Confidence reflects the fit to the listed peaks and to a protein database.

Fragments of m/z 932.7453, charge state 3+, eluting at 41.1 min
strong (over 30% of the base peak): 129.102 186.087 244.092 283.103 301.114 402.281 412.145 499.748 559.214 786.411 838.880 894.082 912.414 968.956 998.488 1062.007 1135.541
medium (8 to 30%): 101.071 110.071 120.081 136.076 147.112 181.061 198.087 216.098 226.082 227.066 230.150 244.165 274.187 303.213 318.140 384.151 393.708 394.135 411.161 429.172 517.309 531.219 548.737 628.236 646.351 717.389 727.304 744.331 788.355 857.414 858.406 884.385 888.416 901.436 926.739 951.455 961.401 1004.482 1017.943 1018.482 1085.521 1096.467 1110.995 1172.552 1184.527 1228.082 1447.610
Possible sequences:
1. QDGQFSVLFTKC[+57.0215]DSSPDS[+79.9663]AEDVRK, 0.99
Modified residues: carbamidomethylation on C12 and phosphorylation on S18; Formula: C114H179N32O46PS; Mass error: +1.1 ppm; Share of listed intensity explained: 82%; From protein: Alpha-2-HS-glycoprotein (AHSG, P12763); Protein's organism: Bos taurus; Order taken from the database: Q1-D2, S6-V7, F9-S15, P16-D17
Fragment ions: y1 = 147.112, y2 = 303.213, y3 = 402.281, y4 = 517.309, y5 = 646.351, y6 = 717.389, y7 = 884.385, y9 = 1096.467, y9++ = 548.737, y16++ = 961.401, y17++ = 1017.943, y19++ = 1110.995, y20++ = 1184.527, b2 = 244.092, b3 = 301.114, b4 = 429.172, y1-H2O = 129.102, y7-H3PO4 = 786.411, y7-H3PO4++ = 393.708, y8-H3PO4 = 901.436, y9-H3PO4 = 998.488, y9-H3PO4++ = 499.748, y10-H3PO4 = 1085.521, y11-H3PO4 = 1172.552, y13-H3PO4 = 1447.610, y14-H3PO4++ = 788.355, y15-H3PO4++ = 838.880, y16-H3PO4++ = 912.414, y17-H3PO4++ = 968.956, y18-H3PO4++ = 1018.482, y19-H3PO4++ = 1062.007, y20-H3PO4++ = 1135.541, y22-H3PO4++ = 1228.082, b2-H2O = 226.082, b2-NH3 = 227.066, b3-H2O = 283.103, b4-H2O = 411.161, b4-NH3 = 412.145, b5-NH3 = 559.214, b7-H2O = 744.331, b8-H2O = 857.414, b9-H2O = 1004.482, a1 = 101.071, a2 = 216.098, p-H2O+++ = 926.739, GQ internal = 186.087, TK internal = 230.150, imm F = 120.081

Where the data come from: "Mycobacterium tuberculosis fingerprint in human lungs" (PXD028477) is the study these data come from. Species listed for the study: Homo sapiens and Mycobacterium tuberculosis H37Rv. The sample: material: exhaled breath condensate; extract: total protein, trypsin digest. Peptides were produced with trypsin as the protease. Spectra from Q Exactive HF-X.